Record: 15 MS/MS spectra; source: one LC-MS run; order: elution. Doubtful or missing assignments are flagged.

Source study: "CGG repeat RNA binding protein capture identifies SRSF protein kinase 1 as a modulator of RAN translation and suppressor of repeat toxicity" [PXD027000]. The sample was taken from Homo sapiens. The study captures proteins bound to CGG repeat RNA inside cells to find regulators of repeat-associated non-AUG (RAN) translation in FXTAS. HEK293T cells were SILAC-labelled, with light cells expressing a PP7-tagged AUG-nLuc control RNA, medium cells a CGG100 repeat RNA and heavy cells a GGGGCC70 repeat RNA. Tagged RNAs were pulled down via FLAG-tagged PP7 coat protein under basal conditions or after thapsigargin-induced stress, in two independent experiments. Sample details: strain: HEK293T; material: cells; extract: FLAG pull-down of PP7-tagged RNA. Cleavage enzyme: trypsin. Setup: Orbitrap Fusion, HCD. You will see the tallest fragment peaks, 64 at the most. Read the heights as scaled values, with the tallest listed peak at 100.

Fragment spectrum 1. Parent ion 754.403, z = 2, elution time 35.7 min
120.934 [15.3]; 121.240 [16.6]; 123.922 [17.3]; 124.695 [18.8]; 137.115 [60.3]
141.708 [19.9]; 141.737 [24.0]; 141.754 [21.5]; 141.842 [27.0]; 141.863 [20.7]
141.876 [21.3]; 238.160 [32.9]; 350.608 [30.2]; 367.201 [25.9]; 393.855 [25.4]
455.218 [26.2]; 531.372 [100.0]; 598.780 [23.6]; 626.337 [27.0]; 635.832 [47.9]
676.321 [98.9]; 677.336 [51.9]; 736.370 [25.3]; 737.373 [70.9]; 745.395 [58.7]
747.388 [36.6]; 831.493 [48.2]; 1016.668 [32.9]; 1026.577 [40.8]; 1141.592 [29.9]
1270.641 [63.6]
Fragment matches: 531.372 is y4, 1026.577 is y8, 1141.592 is y9, 1270.641 is y10, 635.832 is y10++, 238.160 is b2, 367.201 is b3, 747.388 is b6, 745.395 is precursor-H2O++
ID: TK(+8)EDEK(+8)DDK(+8)PIR(+10), 40%

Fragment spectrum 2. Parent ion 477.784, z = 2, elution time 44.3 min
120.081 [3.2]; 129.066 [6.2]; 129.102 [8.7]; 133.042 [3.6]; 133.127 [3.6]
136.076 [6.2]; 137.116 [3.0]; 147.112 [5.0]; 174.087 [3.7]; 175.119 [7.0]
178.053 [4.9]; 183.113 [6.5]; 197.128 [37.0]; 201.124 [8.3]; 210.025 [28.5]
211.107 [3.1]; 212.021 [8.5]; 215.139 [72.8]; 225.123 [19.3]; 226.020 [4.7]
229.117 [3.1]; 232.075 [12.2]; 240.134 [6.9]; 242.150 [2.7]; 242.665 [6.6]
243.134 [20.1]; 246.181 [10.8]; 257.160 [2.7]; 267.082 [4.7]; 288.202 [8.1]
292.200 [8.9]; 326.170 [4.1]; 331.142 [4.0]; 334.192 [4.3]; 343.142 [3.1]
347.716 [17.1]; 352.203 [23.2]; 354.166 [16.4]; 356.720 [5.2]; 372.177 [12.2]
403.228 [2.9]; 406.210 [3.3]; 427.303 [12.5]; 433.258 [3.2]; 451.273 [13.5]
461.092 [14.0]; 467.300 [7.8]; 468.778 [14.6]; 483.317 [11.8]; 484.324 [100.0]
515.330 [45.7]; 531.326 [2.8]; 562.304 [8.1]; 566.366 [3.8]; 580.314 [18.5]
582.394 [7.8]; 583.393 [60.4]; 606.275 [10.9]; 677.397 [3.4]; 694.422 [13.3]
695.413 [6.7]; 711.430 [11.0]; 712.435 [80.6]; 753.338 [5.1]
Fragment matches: 427.303 is y4, 484.324 is y5, 242.665 is y5++, 583.393 is y6, 292.200 is y6++, 712.435 is y7, 356.720 is y7++, 243.134 is b2, 372.177 is b3, 133.127 is y1-H2O, 467.300 is y5-NH3, 566.366 is y6-NH3, 694.422 is y7-H2O, 695.413 is y7-NH3, 347.716 is y7-H2O++, 225.123 is b2-H2O, 354.166 is b3-H2O, 215.139 is a2, 468.778 is precursor-H2O++, 201.124 is int(EV-CO), 211.107 is int(EV-H2O), 229.117 is int(EV), 334.192 is int(GGGR(+6))
ID: EIEVGGGR(+6)K(+4), 99%
Residues the ladder does not order: E1-I2, G6-K9

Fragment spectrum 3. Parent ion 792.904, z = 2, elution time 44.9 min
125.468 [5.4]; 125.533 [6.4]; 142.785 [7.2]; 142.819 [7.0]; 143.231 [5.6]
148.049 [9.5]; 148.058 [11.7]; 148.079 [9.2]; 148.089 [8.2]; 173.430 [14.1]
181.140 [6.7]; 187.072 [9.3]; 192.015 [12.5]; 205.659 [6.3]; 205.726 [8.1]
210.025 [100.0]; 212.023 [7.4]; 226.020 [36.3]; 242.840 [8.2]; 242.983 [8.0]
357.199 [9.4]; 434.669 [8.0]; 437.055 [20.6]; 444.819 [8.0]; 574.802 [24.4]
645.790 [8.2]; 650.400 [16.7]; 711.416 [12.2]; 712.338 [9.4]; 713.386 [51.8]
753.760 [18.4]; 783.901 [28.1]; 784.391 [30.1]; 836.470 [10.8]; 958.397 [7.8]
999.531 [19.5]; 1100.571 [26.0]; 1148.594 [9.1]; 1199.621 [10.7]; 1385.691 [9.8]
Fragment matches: 181.140 is y1, 650.400 is y5, 836.470 is y7, 999.531 is y8, 1100.571 is y9, 1199.621 is y10, 1385.691 is y12, 783.901 is precursor-H2O++, 784.391 is precursor-NH3++
ID: QAGEVTYADAHK(+4)ER(+6), 99%
Residues the ladder does not order: Q1-A2, G3-E4, A8-D9, A10-E13

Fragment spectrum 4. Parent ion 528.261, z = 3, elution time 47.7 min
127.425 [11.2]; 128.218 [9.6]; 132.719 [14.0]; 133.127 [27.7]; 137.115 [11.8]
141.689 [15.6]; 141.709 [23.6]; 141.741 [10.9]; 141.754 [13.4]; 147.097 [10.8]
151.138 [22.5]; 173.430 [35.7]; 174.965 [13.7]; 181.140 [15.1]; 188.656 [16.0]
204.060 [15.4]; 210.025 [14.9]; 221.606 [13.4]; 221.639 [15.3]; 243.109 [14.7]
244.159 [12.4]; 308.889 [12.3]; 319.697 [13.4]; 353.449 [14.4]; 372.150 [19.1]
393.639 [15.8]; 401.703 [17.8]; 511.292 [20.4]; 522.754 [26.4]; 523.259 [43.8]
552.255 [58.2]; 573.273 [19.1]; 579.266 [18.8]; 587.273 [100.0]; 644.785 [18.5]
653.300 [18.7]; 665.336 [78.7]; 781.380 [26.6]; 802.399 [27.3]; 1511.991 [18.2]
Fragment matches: 151.138 is y1, 781.380 is y6, 552.255 is b4, 665.336 is b5, 802.399 is b6, 401.703 is b6++, 522.754 is b8++, 587.273 is b9++, 133.127 is y1-H2O, 372.150 is int(NQE)
ID: R(+6)MEELHNQEMQK(+4), 99%
Residues the ladder does not order: R1-E4, N7-Q8, M10-Q11

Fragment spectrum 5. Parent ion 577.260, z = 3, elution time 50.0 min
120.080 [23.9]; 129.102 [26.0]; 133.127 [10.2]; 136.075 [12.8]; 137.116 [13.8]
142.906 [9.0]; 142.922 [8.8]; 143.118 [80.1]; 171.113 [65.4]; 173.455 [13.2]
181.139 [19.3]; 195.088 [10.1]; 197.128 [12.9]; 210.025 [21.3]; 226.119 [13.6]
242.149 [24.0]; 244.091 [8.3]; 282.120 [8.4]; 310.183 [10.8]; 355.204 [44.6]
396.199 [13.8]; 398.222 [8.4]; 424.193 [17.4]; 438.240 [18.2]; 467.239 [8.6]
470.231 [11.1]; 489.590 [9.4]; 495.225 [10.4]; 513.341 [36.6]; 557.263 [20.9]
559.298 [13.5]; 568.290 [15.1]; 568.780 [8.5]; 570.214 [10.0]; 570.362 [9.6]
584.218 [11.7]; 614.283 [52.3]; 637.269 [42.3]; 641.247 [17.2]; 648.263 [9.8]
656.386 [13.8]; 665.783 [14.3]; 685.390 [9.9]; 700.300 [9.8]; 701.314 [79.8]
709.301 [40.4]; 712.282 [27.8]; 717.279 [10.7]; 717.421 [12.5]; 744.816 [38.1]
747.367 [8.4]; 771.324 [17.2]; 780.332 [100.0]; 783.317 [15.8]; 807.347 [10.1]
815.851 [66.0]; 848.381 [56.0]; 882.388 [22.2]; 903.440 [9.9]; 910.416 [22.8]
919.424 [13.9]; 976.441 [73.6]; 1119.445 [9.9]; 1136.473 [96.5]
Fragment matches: 181.139 is y1, 355.204 is y3, 470.231 is y4, 557.263 is y5, 614.283 is y6, 701.314 is y7, 848.381 is y8, 919.424 is y9, 976.441 is y10, 1136.473 is y11, 637.269 is y12++, 665.783 is y13++, 709.301 is y14++, 744.816 is y15++, 780.332 is y16++, 815.851 is y17++, 171.113 is b2, 242.149 is b3, 882.388 is b10, 1119.445 is y11-NH3, 700.300 is y14-H2O++, 771.324 is y16-H2O++, 807.347 is y17-NH3++, 143.118 is a2, 195.088 is int(GH), 282.120 is int(SGH), 120.080 is imm. F
ID: VAAASGHC(cam)GAFSGSDSSR(+6), 99%
Residues the ladder does not order: none

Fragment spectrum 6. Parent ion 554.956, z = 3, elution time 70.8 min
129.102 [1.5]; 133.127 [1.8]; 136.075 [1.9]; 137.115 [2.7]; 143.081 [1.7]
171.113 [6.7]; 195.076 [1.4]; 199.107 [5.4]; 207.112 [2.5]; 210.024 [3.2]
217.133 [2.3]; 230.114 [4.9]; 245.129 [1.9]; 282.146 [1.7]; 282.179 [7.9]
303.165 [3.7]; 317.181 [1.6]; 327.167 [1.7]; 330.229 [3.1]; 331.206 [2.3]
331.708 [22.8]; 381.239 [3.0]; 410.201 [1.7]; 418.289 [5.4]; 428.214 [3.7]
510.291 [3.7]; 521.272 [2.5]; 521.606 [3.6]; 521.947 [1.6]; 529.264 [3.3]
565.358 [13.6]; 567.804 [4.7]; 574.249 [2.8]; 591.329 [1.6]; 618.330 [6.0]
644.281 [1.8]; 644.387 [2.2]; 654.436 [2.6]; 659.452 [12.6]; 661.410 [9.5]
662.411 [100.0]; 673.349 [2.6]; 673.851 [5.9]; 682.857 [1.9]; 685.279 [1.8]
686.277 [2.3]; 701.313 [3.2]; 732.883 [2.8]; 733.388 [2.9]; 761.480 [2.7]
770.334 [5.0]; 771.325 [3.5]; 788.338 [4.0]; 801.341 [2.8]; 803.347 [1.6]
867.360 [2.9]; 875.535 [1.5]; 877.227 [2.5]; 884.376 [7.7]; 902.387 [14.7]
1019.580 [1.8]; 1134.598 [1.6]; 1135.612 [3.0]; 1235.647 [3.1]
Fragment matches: no ion series assigned
ID: unassigned

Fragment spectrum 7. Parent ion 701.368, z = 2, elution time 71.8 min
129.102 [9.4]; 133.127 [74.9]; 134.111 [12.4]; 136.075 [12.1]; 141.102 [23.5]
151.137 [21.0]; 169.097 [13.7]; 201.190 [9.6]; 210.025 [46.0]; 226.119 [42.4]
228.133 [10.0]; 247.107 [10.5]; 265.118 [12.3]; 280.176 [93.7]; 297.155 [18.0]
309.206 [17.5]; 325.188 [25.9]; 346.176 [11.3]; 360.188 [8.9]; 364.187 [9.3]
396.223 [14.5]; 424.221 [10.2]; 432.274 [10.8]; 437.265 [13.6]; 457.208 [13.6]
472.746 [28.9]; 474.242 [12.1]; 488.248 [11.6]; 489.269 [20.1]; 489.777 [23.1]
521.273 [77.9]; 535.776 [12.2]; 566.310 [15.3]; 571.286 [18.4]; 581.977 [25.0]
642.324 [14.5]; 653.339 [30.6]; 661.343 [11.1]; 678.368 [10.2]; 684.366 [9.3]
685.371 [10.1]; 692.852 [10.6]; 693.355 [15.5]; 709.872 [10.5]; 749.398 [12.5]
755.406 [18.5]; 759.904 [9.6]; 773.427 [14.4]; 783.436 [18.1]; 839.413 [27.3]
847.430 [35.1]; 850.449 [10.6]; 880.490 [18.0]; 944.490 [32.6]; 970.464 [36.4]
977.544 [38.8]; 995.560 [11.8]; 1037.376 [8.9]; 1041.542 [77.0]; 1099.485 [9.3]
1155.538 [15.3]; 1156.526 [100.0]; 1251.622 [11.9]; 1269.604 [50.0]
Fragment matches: 151.137 is y1, 309.206 is y3, 437.265 is y4, 566.310 is y5, 653.339 is y6, 839.413 is y7, 970.464 is y8, 1099.485 is y9, 1156.526 is y10, 1269.604 is y11, 432.274 is b4, 749.398 is b6, 1251.622 is b11, 133.127 is y1-H2O, 134.111 is y1-NH3, 474.242 is b8-H2O++, 692.852 is precursor-NH3++, 693.355 is precursor-NH3++ M+1
ID: K(+4)LGEMWSEQSAK(+4), 99%
Residues the ladder does not order: S10-A11

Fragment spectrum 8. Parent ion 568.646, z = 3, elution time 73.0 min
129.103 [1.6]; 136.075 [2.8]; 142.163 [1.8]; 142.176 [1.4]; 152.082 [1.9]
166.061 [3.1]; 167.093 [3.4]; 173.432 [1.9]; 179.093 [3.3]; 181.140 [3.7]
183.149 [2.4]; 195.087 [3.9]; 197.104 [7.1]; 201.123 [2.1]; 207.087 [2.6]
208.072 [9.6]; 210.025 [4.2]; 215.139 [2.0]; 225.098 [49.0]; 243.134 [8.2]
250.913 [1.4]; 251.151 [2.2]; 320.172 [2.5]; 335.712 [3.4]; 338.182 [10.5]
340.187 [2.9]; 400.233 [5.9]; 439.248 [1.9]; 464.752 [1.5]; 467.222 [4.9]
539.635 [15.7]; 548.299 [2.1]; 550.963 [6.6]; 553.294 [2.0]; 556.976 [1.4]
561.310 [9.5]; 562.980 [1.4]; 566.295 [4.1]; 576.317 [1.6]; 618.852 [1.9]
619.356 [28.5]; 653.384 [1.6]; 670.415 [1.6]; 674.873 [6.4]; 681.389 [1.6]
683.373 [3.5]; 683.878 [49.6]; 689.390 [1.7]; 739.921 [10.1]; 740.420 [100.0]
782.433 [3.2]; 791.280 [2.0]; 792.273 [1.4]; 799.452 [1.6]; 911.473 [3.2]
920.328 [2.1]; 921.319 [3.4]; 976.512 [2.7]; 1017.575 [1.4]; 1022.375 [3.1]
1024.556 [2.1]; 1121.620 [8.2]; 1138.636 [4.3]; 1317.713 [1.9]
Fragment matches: 181.140 is y1, 670.415 is y5, 335.712 is y5++, 799.452 is y6, 400.233 is y6++, 464.752 is y7++, 1138.636 is y9, 619.356 is y10++, 683.878 is y11++, 740.420 is y12++, 539.635 is y13+++, 225.098 is b2, 338.182 is b3, 467.222 is b4, 566.295 is b5, 653.384 is y5-NH3, 782.433 is y6-NH3, 911.473 is y7-NH3, 1024.556 is y8-NH3, 1121.620 is y9-NH3, 561.310 is y9-NH3++, 674.873 is y11-H2O++, 207.087 is b2-H2O, 320.172 is b3-H2O, 197.104 is a2, 215.139 is int(LE-CO), 243.134 is int(LE), 251.151 is int(HL), 340.187 is int(PLE)
ID: SHLEVPLEENVNR(+6)R(+6), 99%
Residues the ladder does not order: P6-L7, N10-R13

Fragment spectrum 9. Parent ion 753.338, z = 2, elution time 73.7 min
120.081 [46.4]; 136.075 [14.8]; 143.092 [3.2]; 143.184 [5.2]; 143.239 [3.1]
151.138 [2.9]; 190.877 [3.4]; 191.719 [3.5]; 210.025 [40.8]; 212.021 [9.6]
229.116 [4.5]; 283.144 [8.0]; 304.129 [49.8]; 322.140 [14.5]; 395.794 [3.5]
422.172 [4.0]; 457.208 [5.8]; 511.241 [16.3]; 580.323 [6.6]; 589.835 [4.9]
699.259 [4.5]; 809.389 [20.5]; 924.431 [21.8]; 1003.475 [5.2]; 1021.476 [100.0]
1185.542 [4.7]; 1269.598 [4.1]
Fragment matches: 151.138 is y1, 580.323 is y5, 809.389 is y8, 1021.476 is y10, 511.241 is y10++, 322.140 is b3, 304.129 is b3-H2O, 120.081 is imm. F, 136.075 is imm. Y
ID: SSFYPDGGDQETAK(+4), 90%
Residues the ladder does not order: S1-F3, P5-D6, G7-D9, Q10-A13

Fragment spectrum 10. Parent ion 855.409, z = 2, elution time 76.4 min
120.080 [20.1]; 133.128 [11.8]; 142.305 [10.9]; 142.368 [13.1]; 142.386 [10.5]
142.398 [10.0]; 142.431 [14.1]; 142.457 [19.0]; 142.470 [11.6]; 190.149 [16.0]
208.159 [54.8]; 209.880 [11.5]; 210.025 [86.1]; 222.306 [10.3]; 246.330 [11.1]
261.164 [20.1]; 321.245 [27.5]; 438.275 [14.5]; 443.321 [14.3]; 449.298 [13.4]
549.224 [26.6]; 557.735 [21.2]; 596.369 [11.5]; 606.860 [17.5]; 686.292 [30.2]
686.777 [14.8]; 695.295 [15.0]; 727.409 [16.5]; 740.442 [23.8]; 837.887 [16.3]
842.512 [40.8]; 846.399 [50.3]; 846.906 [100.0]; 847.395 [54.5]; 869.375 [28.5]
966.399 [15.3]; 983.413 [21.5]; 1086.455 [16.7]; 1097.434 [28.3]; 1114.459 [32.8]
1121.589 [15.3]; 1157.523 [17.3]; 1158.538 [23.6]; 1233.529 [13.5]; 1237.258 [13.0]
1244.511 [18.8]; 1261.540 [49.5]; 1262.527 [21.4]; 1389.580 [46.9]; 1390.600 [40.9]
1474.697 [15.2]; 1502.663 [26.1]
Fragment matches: 208.159 is y2, 321.245 is y3, 449.298 is y4, 596.369 is y5, 727.409 is y6, 869.375 is b8, 983.413 is b9, 1114.459 is b10, 557.735 is b10++, 1261.540 is b11, 1389.580 is b12, 695.295 is b12++, 1502.663 is b13, 133.128 is y1-H2O, 190.149 is y2-H2O, 966.399 is b9-NH3, 1097.434 is b10-NH3, 549.224 is b10-NH3++, 1244.511 is b11-NH3, 686.292 is b12-H2O++, 686.777 is b12-NH3++, 1086.455 is a10, 1233.529 is a11, 846.399 is precursor-H2O++, 846.906 is precursor-NH3++, 120.080 is imm. F
ID: QSSSSR(+6)DDNMFQIGK(+4), 75%

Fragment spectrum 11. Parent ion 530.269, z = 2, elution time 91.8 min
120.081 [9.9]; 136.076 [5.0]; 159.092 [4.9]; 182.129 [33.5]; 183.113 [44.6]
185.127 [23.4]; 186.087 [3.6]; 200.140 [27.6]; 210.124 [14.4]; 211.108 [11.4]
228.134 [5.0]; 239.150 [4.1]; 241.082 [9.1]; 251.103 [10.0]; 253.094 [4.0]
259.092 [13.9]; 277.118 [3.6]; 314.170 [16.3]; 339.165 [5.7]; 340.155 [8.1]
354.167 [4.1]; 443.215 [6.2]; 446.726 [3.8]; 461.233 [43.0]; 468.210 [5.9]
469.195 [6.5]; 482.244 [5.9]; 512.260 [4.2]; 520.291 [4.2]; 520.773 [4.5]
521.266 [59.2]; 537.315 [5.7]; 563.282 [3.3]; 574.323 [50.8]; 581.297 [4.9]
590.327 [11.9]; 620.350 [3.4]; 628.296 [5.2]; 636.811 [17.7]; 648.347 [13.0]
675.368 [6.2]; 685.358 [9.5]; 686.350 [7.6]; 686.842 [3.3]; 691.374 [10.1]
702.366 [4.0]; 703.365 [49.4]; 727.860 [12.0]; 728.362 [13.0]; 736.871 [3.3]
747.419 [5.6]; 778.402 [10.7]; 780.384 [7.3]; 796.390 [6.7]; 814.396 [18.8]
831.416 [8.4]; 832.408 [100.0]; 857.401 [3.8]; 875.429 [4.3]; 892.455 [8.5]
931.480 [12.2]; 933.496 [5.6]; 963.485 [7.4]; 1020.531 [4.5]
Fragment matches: 185.127 is y1, 314.170 is y2, 574.323 is y4, 703.365 is y5, 832.408 is y6, 931.480 is y7, 228.134 is b2, 685.358 is y5-H2O, 814.396 is y6-H2O, 210.124 is b2-H2O, 211.108 is b2-NH3, 339.165 is b3-H2O, 468.210 is b4-H2O, 469.195 is b4-NH3, 581.297 is b5-H2O, 728.362 is b6-H2O, 857.401 is b7-H2O, 200.140 is a2, 521.266 is precursor-H2O++, 241.082 is int(EE-H2O), 259.092 is int(EE), 277.118 is int(FE), 120.081 is imm. F
ID: QVEELFER(+10), 99%
Residues the ladder does not order: L5-F6

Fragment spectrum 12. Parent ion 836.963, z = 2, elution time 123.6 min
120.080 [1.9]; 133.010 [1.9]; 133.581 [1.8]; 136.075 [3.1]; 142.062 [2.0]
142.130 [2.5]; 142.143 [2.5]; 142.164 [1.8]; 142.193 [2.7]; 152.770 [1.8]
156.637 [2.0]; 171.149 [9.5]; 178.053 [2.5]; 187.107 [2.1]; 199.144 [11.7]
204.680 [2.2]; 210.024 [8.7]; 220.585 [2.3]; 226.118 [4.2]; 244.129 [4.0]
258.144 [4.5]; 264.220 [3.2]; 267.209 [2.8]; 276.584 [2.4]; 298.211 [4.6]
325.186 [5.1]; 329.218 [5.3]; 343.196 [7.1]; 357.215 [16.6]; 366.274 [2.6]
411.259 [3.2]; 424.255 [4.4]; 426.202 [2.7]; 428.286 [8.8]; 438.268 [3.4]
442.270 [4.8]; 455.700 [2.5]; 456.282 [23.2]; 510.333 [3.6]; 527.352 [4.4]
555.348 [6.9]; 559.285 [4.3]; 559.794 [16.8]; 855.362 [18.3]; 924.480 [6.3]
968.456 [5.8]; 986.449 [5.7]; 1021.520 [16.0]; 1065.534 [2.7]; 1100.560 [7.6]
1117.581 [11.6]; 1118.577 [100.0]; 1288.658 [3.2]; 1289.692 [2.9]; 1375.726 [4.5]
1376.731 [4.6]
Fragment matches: 264.220 is y2, 924.480 is y8, 1021.520 is y9, 1118.577 is y10, 559.794 is y10++, 1375.726 is y13, 199.144 is b2, 298.211 is b3, 442.270 is b5, 555.348 is b6, 1100.560 is y10-H2O, 424.255 is b5-H2O, 171.149 is a2, 527.352 is a6, 187.107 is int(VS), 226.118 is int(VSG-H2O), 244.129 is int(VSG), 258.144 is int(SGL), 343.196 is int(VVSG), 357.215 is int(VSGL), 1376.731 is y13 M+1
ID: VVVSGLPPSGSWQDLK(+4), 90%
Residues the ladder does not order: S4-G5, S9-D14, L15-K16

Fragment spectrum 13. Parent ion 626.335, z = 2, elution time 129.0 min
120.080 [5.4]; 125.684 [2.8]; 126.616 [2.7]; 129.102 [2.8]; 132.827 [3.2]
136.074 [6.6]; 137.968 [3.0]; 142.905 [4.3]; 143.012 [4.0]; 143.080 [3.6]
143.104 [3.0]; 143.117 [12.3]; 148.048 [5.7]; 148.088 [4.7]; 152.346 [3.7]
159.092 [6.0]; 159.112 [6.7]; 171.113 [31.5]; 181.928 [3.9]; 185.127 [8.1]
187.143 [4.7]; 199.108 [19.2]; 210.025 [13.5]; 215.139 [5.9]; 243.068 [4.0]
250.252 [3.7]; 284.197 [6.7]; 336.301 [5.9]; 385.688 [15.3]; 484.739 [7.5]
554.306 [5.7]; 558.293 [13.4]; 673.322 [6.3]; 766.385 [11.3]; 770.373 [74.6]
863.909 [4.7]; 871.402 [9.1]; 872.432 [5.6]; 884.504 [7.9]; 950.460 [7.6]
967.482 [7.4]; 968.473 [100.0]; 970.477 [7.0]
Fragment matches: 185.127 is y1, 558.293 is y4, 673.322 is y5, 770.373 is y6, 385.688 is y6++, 968.473 is y8, 484.739 is y8++, 171.113 is b2, 284.197 is b3, 970.477 is b9, 950.460 is y8-H2O, 143.117 is a2, 199.108 is int(PT), 120.080 is imm. F
ID: GLLPTPDEFPR(+10), 99%
Residues the ladder does not order: G1-L2, P4-T5, E8-F9

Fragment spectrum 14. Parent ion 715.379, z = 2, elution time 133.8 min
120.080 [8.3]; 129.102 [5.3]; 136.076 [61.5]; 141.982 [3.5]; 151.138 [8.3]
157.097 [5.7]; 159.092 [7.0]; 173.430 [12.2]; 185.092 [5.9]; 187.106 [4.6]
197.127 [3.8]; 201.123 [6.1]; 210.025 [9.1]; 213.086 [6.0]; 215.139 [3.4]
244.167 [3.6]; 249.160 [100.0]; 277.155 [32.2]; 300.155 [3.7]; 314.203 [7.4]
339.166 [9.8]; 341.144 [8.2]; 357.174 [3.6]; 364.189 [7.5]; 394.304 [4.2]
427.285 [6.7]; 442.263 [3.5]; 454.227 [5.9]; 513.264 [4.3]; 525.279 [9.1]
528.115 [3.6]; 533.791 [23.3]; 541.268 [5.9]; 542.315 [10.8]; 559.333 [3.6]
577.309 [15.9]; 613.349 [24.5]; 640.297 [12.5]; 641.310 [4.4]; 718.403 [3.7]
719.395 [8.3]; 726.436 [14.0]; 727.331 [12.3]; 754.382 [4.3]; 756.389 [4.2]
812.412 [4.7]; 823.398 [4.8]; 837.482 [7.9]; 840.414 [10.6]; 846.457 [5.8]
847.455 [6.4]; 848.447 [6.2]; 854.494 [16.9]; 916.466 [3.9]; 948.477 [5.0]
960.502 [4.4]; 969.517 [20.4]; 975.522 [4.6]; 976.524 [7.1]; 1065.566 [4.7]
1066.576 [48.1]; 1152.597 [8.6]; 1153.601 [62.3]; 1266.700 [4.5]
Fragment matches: 151.138 is y1, 314.203 is y2, 427.285 is y3, 542.315 is y4, 613.349 is y5, 726.436 is y6, 854.494 is y7, 969.517 is y8, 1066.576 is y9, 533.791 is y9++, 1153.601 is y10, 577.309 is y10++, 1266.700 is y11, 277.155 is b2, 364.189 is b3, 525.279 is y4-NH3, 249.160 is a2, 157.097 is int(SP-CO), 185.092 is int(SP), 201.123 is int(IS), 213.086 is int(PD), 300.155 is int(LAD), 341.144 is int(PDQ), 454.227 is int(PDQL), 640.297 is int(PDQLAD), 136.076 is imm. Y
ID: YISPDQLADLYK(+4), 99%
Residues the ladder does not order: none

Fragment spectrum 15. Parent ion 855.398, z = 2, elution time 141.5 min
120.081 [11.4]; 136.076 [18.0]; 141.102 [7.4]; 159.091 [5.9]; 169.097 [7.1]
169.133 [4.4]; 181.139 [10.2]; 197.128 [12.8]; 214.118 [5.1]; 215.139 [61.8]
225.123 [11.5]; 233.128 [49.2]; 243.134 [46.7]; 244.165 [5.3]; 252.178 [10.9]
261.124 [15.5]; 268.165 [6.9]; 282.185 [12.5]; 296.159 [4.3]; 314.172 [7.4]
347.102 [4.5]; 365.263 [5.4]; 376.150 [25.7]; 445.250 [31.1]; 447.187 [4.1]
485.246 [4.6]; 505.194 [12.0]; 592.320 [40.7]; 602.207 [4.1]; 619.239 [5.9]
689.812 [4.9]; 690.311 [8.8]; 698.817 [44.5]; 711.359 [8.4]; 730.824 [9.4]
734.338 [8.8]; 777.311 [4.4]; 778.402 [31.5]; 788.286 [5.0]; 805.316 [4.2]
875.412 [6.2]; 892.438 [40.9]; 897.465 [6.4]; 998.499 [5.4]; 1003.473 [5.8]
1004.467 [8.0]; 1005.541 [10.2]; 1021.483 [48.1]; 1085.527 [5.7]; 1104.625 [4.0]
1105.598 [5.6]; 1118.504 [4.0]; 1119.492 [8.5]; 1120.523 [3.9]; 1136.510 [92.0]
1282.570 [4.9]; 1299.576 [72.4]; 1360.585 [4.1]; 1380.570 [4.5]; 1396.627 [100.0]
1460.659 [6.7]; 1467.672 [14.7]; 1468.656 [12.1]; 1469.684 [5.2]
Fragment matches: 181.139 is y1, 282.185 is y2, 445.250 is y3, 592.320 is y4, 778.402 is y5, 892.438 is y6, 1021.483 is y7, 1136.510 is y8, 1299.576 is y9, 1396.627 is y10, 698.817 is y10++, 1467.672 is y11, 734.338 is y11++, 243.134 is b2, 314.172 is b3, 875.412 is y6-NH3, 1003.473 is y7-H2O, 1004.467 is y7-NH3, 1118.504 is y8-H2O, 1119.492 is y8-NH3, 689.812 is y10-H2O++, 690.311 is y10-NH3++, 225.123 is b2-H2O, 296.159 is b3-H2O, 215.139 is a2, 141.102 is int(AP-CO), 169.097 is int(AP), 233.128 is int(PY-CO), 261.124 is int(PY), 376.150 is int(PYD), 447.187 is int(APYD), 505.194 is int(PYDE), 619.239 is int(PYDEN), 805.316 is int(PYDENW), 120.081 is imm. F, 136.076 is imm. Y, 159.091 is imm. W
ID: ELAPYDENWFYTR(+6), 99%
Residues the ladder does not order: E1-L2